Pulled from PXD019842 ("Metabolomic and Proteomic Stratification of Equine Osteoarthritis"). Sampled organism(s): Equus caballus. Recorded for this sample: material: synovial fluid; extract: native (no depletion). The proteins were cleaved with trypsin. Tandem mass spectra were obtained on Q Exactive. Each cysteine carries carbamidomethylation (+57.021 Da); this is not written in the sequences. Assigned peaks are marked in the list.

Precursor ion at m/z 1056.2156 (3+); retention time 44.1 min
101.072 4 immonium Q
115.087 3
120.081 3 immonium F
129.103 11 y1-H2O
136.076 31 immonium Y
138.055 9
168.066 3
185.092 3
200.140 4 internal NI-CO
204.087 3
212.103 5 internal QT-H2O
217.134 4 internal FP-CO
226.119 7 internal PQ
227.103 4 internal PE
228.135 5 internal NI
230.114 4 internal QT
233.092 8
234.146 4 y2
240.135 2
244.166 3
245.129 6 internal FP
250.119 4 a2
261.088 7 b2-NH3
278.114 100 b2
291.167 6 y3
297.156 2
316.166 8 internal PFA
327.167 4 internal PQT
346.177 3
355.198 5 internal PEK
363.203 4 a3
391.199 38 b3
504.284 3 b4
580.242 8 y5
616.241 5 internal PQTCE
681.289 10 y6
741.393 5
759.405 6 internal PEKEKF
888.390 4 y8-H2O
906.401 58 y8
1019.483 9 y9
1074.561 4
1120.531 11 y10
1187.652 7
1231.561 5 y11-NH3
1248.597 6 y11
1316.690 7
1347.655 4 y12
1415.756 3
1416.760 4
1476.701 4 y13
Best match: YNILPEKEKFPFALEVQTLPQTCEGSK
Confidence in the match: 0.99
PTMs: only the fixed ones | Chemical formula: C144H224N34O44S | Theoretical neutral mass: 3165.6056 Da | Matched intensity: 85% | Observed mass: 3165.625 Da | Residues whose order the peaks leave open: Y1-N2, P5-L14, P20-Q21, C23-E24, S26-K27